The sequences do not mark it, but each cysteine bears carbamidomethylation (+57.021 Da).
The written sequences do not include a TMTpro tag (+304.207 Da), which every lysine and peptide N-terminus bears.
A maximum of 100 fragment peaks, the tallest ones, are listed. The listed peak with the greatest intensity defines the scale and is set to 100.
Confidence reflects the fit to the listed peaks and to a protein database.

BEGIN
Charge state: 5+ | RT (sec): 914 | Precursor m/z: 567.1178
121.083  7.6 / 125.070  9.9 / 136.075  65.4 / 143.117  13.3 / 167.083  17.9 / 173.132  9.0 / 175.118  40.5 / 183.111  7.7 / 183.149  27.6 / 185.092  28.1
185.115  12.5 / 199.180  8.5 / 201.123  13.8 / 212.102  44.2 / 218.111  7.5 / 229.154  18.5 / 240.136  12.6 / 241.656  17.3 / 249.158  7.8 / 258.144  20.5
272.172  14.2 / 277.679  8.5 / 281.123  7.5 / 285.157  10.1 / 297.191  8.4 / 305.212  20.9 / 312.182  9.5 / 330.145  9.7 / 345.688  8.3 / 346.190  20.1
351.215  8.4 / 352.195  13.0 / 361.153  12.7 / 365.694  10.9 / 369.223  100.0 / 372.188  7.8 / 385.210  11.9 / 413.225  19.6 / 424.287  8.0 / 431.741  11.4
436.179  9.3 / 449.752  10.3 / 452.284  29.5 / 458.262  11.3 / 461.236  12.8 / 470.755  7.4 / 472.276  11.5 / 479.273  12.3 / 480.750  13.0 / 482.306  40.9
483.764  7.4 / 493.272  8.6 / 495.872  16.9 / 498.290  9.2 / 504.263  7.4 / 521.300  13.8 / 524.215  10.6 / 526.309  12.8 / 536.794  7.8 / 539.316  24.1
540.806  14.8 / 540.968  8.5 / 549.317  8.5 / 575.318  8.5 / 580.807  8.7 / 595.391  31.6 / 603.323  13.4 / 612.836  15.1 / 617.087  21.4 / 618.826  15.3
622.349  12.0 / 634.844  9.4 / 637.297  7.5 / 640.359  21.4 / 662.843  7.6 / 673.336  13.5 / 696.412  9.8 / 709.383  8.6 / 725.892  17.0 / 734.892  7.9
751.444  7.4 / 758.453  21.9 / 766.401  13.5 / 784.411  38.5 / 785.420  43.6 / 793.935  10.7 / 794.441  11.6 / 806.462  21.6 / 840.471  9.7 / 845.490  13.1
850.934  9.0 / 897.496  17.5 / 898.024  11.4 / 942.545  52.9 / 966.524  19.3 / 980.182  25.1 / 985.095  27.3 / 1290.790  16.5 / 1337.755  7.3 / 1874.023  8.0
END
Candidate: FSTSGLSISGLNPLPNPSYLLPPR
How sure: high
Other contenders: none found
Theoretical neutral mass: 2830.5554 Da; Error: -1.0 ppm; Share of listed intensity explained: 44%; Backbone bonds with an ion: 13 of 23; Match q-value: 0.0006; Protein match: Alpha-internexin (INA, Q16352); Residues: 407-430; Observed mass: 2830.553 Da
Fragment annotation: 175.118: y(1), 272.172: y(2), 369.223: y(3), 185.115: y(3)^2+, 482.306: y(4), 241.656: y(4)^2+, 595.391: y(5), 758.453: y(6), 845.490: y(7), 942.545: y(8), 452.284: b(1), 539.316: b(2), 640.359: b(3), 784.411: b(5), 897.496: b(6), 351.215: y(3)-H2O, 352.195: y(3)-NH3, 521.300: b(2)-H2O, 622.349: b(3)-H2O, 709.383: b(4)-H2O, 766.401: b(5)-H2O, 966.524: b(7)-H2O, 424.287: a(1), 240.136: int SGL-H2O, 258.144: int SGL, 285.157: int GLN, 372.188: int SGLN, 461.236: int PSYL, 136.075: Y immonium, 305.212: tag ion

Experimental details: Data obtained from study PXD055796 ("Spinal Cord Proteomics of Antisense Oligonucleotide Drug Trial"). The origin of the sample is Homo sapiens. Experimental condition: run type: fraction series; material: spinal cord tissue; extract: high-pH reversed-phase peptide fraction; fraction: 43. The digestion used trypsin. These are HCD spectra acquired on Orbitrap Astral.